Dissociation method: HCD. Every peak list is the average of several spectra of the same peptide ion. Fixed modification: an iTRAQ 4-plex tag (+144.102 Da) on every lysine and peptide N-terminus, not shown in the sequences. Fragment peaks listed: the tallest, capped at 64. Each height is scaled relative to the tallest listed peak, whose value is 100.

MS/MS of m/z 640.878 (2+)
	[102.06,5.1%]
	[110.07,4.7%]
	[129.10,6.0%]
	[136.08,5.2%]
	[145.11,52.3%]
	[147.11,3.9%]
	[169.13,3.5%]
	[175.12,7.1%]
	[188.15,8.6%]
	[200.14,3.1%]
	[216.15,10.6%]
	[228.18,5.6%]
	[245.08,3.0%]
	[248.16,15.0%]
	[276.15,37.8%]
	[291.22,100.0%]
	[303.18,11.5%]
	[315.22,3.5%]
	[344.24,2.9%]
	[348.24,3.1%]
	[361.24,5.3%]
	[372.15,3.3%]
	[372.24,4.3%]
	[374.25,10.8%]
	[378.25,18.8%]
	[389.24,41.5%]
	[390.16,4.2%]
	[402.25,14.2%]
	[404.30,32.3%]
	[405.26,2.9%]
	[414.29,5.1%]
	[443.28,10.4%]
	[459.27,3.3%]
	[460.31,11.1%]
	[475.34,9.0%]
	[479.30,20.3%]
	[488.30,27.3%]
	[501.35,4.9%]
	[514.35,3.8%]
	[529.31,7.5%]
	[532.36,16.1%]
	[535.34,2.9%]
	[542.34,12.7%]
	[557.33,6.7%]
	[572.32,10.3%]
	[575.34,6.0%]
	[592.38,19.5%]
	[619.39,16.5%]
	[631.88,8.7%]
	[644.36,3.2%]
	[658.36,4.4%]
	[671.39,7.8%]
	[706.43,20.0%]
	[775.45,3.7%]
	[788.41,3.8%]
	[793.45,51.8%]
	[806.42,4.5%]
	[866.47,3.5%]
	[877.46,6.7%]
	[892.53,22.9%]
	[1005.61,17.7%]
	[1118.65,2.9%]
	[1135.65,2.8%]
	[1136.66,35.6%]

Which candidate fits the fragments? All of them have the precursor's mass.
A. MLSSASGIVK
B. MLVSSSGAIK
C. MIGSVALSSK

The answer is B.

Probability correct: 0.99
Explained peaks: 145.11 = cleaved tag, 248.16 = a1, 276.15 = b1, 291.22 = y1, 361.24 = a2, 389.24 = b2, 404.30 = y2, 460.31 = a3, 475.34 = y3, 488.30 = b3, 514.35 = y4-H2O, 532.36 = y4, 557.33 = b4-H2O, 575.34 = b4, 619.39 = y5, 631.88 = parent-H2O²⁺, 644.36 = b5-H2O, 706.43 = y6, 775.45 = y7-H2O, 788.41 = b7-H2O, 793.45 = y7, 806.42 = b7, 877.46 = b8, 892.53 = y8, 1005.61 = y9